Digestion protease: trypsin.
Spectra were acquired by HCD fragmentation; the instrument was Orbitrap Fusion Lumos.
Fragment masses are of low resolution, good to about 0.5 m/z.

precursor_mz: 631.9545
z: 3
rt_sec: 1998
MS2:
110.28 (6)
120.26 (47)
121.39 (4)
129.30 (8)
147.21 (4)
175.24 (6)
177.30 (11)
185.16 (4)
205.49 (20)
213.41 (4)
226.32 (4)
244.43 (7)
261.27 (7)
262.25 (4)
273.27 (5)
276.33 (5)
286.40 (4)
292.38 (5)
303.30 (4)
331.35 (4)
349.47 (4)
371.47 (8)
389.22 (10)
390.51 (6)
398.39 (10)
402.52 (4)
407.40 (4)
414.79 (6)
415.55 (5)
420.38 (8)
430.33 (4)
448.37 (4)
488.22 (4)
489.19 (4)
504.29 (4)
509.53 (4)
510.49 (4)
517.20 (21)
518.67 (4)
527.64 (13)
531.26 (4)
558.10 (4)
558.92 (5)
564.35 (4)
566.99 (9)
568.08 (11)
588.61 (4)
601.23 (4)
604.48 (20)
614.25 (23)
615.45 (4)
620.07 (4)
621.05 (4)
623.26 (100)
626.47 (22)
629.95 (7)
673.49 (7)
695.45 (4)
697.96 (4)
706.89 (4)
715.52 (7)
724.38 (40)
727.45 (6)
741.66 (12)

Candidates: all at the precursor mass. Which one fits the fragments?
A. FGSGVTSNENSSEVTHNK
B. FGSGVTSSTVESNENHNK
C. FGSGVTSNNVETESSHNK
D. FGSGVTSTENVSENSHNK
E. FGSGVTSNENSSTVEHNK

Answer: E

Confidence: 99%
Peak labels:
* 110.28 = immonium H
* 120.26 = immonium F
* 147.21 = y(1)
* 177.30 = a(2)
* 261.27 = y(2)
* 398.39 = y(3)
* 420.38 = a(5) or y(11)+++
* 430.33 = b(5)-H2O
* 448.37 = b(5)
* 626.47 = y(5)
* 629.95 = y(11)++
* 673.49 = y(12)++
* 727.45 = y(6)